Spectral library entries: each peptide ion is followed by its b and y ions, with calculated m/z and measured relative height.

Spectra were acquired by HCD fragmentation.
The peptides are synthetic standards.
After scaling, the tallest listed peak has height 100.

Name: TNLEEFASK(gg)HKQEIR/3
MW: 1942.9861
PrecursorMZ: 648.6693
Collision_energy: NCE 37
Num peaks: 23
175.119 29 y1
216.098 100 b2
288.203 49 y2
329.182 11 b3
337.203 1 y5^2+
405.733 10 y6^2+
417.246 16 y3
458.225 2 b4
526.802 14 y7^2+
545.304 43 y4
570.318 27 y8^2+
605.836 36 y9^2+
673.399 53 y5
679.370 36 y10^2+
743.892 30 y11^2+
808.413 31 y12^2+
810.458 71 y6
864.955 16 y13^2+
1052.596 14 y7
1139.628 25 y8
1210.665 18 y9
1357.734 5 y10
1486.776 2 y11

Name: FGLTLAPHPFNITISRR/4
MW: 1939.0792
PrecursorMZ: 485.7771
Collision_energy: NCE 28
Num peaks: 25
175.119 4 y1
205.097 17 b2
318.181 3 b3
368.549 3 y9^3+
414.235 13 y10^3+
418.252 1 y3
419.229 2 b4
430.259 1 y7^2+
446.586 31 y11^3+
470.265 16 y12^3+
503.793 2 y8^2+
507.960 9 y13^3+
541.642 23 y14^3+
552.320 53 y9^2+
579.337 6 y15^3+
598.344 7 y16^3+
603.350 1 b6
620.849 12 y10^2+
669.375 100 y11^2+
704.894 38 y12^2+
705.382 28 b13^2+
761.436 20 y13^2+
761.924 16 b14^2+
811.960 15 y14^2+
1103.632 2 y9

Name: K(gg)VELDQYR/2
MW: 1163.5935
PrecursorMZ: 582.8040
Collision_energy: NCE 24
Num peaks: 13
175.119 4 y1
338.182 4 y2
342.214 29 b2
466.241 12 y3
471.256 14 b3
581.268 17 y4
584.340 7 b4
694.352 25 y5
699.367 7 b5
823.394 100 y6
827.426 4 b6
922.463 13 y7
990.489 4 b7

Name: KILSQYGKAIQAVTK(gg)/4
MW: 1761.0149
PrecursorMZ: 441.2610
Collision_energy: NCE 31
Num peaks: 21
181.605 5 y2^2+
231.140 2 y3^2+
242.186 6 b2
261.156 62 y1
355.270 15 b3
362.203 100 y2
442.302 7 b4
459.774 2 b8^2+
461.272 5 y3
495.293 20 b9^2+
501.296 1 b14^3+
532.309 2 y4
551.835 25 b10^2+
570.361 17 b5
615.864 10 b11^2+
651.382 15 b12^2+
733.424 9 b6
790.446 6 b7
918.541 4 b8
989.578 7 b9
1102.662 3 b10

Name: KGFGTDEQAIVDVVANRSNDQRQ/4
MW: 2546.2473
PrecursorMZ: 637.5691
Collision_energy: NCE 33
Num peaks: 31
147.076 31 y1
186.124 1 b2
303.178 7 y2
333.192 3 b3
368.169 6 b7^2+
390.214 3 b4
431.236 64 y3
432.198 11 b8^2+
452.223 3 y7^2+
467.717 17 b9^2+
491.261 5 b5
509.245 16 y8^2+
524.259 5 b10^2+
544.763 33 y9^2+
546.263 3 y4
573.793 2 b11^2+
594.297 52 y10^2+
606.288 13 b6
631.307 3 b12^2+
643.832 53 y11^2+
701.345 100 y12^2+
730.375 2 b14^2+
735.331 13 b7
747.338 2 y6
750.879 94 y13^2+
807.421 20 y14^2+
842.940 12 y15^2+
863.389 16 b8
934.427 42 b9
1047.510 13 b10
1261.606 2 b12

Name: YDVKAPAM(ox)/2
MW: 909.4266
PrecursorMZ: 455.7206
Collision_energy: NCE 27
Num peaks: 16
166.053 61 y1
237.090 11 y2
279.098 76 b2
316.675 3 y6^2+
334.143 100 y3
337.679 3 b6^2+
373.198 1 b7^2+
378.166 6 b3
405.180 45 y4
506.261 4 b4
533.275 55 y5
577.298 15 b5
632.344 100 y6
674.351 5 b6
745.388 21 b7
747.371 76 y7

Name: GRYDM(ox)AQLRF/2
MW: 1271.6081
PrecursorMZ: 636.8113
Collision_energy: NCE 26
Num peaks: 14
166.086 13 y1
214.130 9 b2
322.187 9 y2
419.679 6 b7^2+
435.271 11 y3
492.220 100 b4
554.272 54 b9^2+
634.367 15 y5
710.293 6 b6
781.403 67 y6
838.351 19 b7
896.429 14 y7
951.435 12 b8
1059.493 18 y8

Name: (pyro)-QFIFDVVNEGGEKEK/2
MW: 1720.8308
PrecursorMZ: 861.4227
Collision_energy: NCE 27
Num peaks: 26
147.113 13 y1
259.108 2 b2
276.155 13 y2
372.192 93 b3
404.250 18 y3
495.249 3 y9^2+
519.260 29 b4
533.293 3 y4
544.783 29 y10^2+
590.314 8 y5
602.296 23 y11^2+
634.287 100 b5
647.336 39 y6
675.830 68 y12^2+
723.849 2 b13^2+
732.372 19 y13^2+
733.356 46 b6
776.378 21 y7
832.424 14 b7
890.421 90 y8
989.490 94 y9
1075.510 9 b9
1088.558 36 y10
1203.585 44 y11
1350.654 22 y12
1575.733 5 b14

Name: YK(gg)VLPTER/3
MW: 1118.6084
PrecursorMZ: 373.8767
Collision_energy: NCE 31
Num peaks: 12
136.074 20 Imm-Y
175.119 26 y1
251.635 15 y4^2+
304.162 10 y2
405.209 32 y3
406.208 21 b2
502.262 100 y4
505.277 34 b3
615.346 5 y5
618.361 3 b4
714.414 2 y6
715.414 1 b5

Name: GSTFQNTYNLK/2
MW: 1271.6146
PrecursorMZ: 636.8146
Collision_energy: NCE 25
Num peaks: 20
145.061 3 b2
147.113 16 y1
246.108 9 b3
260.197 18 y2
374.240 21 y3
393.177 9 b4
440.730 12 y7^2+
514.264 31 y8^2+
521.235 6 b5
537.303 23 y4
564.788 21 y9^2+
608.304 1 y10^2+
635.278 2 b6
638.351 30 y5
752.394 89 y6
880.452 100 y7
899.389 1 b8
1027.521 48 y8
1126.516 4 b10
1128.568 9 y9

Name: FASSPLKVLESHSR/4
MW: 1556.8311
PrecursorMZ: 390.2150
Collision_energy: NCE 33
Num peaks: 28
175.119 18 y1
200.109 20 y3^2+
219.113 17 b2
243.625 31 y4^2+
262.151 39 y2
306.145 1 b3
308.146 4 y5^2+
356.877 2 y9^3+
364.688 13 y6^2+
389.228 67 y10^3+
393.177 2 b4
399.210 25 y3
414.222 14 y7^2+
418.238 15 y11^3+
447.249 2 y12^3+
478.270 58 y8^2+
486.242 71 y4
534.812 25 y9^2+
583.338 40 y10^2+
615.284 68 y5
626.854 15 y11^2+
670.370 8 y12^2+
728.369 100 y6
827.437 81 y7
830.477 1 b8
955.532 32 y8
1068.616 8 y9
1165.669 1 y10

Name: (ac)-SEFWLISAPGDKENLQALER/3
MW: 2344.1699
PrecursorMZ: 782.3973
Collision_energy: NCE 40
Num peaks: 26
130.050 32 b1
175.119 49 y1
259.092 31 b2
304.162 8 y2
406.161 82 b3
417.246 8 y3
488.283 32 y4
550.807 8 y9^2+
592.240 42 b4
608.320 5 y10^2+
616.341 26 y5
636.831 6 y11^2+
685.357 100 y12^2+
705.324 6 b5
720.876 13 y13^2+
729.425 19 y6
764.392 10 y14^2+
820.934 5 y15^2+
843.468 46 y7
877.476 6 y16^2+
972.511 41 y8
1100.606 31 y9
1215.633 9 y10
1272.654 21 y11
1369.707 35 y12
1527.776 6 y14